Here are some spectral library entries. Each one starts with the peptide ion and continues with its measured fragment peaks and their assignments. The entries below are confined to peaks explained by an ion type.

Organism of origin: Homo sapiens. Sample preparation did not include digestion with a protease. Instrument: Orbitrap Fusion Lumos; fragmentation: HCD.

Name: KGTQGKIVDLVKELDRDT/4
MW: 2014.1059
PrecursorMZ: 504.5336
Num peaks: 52
185.165 64 internal IV-CO
186.124 57 b_2
201.123 27 internal DL-CO
213.159 38 internal IV
215.102 25 internal VD
229.118 43 internal DL
292.163 35 b_6-NH3(2+)
328.186 101 internal IVD
348.213 26 b_7-H2O(2+)
348.705 61 b_7-NH3(2+)
357.218 47 b_7(2+)
391.192 91 y_3
398.203 39 b_4-NH3
406.752 47 b_8(2+)
415.230 28 b_4
430.210 44 y_7-NH3(2+)
438.724 240 y_7(2+)
441.267 32 internal IVDL
455.224 43 b_5-NH3
455.752 98 b_9-NH3(2+)
464.265 154 b_9(2+)
472.249 51 b_5
488.259 58 y_8(2+)
500.031 31 precursor-H2O(4+)
500.277 928 precursor-NH3(4+)
500.527 999 precursor-NH3(4+) M+1
506.219 184 y_4
511.802 24 b_10-H2O(2+)
512.295 83 b_10-NH3(2+)
520.808 138 b_10(2+)
544.800 144 y_9(2+)
561.828 35 b_11-NH3(2+)
570.342 56 b_11(2+)
583.319 87 b_6-NH3
593.311 28 y_10-H2O(2+)
600.346 186 b_6
602.313 251 y_10(2+)
610.671 38 y_16(3+)
619.304 373 y_5
629.677 317 y_17(3+)
651.848 357 y_11(2+)
708.390 221 y_12(2+)
713.433 32 b_7
730.339 42 y_6-H2O
748.346 652 y_6
800.948 70 y_14(2+)
812.502 45 b_8
876.442 376 y_7
927.526 24 b_9
975.508 48 y_8
1040.605 29 b_10
1139.677 24 b_11
Posterior probability: 0.99

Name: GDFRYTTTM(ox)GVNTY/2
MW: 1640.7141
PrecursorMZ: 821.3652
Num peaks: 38
120.080 133 immonium F
136.075 274 immonium Y
182.081 266 y_1
265.117 212 y_2-H2O
271.139 91 internal GVN
283.128 617 y_2
304.132 88 internal M(ox)GV
315.166 46 internal VNT
372.187 88 internal GVNT
379.160 599 y_3-H2O
380.143 446 y_3-NH3
397.171 226 y_3
418.175 47 internal M(ox)GVN
476.224 178 b_4
478.231 92 y_4-H2O
535.251 93 y_5-H2O
536.236 123 y_5-NH3
568.284 105 internal FRYT
639.286 137 b_5
722.323 91 b_6-H2O
730.827 85 b_13(2+)
740.334 356 b_6
812.852 46 precursor-NH3(2+)
823.369 82 b_7-H2O
841.382 302 b_7
914.436 41 a_8
924.415 141 b_8-H2O
942.430 376 b_8
1025.470 171 b_9-CH4SO
1082.493 204 b_10-CH4SO
1089.465 460 b_9
1118.484 40 a_10
1146.485 607 b_10
1181.557 434 b_11-CH4SO
1217.559 600 a_11
1245.556 999 b_11
1295.603 163 b_12-CH4SO
1359.601 364 b_12
Posterior probability: 0.99